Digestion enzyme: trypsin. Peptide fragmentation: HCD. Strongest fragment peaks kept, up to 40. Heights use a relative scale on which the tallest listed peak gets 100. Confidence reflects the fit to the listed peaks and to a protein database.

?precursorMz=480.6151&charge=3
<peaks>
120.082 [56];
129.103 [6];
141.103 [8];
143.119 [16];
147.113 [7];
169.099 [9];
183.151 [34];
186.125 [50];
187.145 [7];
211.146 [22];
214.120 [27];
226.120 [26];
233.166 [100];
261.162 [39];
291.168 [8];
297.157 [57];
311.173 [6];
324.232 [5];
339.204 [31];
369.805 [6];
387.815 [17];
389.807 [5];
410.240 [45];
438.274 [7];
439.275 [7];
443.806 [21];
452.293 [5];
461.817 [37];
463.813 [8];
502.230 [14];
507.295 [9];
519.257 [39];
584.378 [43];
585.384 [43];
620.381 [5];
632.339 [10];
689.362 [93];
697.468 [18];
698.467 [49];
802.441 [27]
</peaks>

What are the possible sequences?
1) NVTIPIIGLNNSGK (very high, 99%)

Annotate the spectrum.
129.103	y1-H2O
147.113	y1
186.125	a2
214.120	b2
291.168	y3
297.157	b3-H2O
324.232	IPI internal
410.240	b4-H2O
502.230	y5-NH3
507.295	b5-H2O
519.257	y5
620.381	b6-H2O
632.339	y6
689.362	y7
802.441	y8

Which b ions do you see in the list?
b2.

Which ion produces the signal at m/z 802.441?
That's y8 at m/z 802.441, in other words the last 8 residues (IGLNNSGK), charge 1+.

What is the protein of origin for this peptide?
ADP-ribosylation factor-like protein 13A (ARL13A, Q5H913), residues 21 to 34.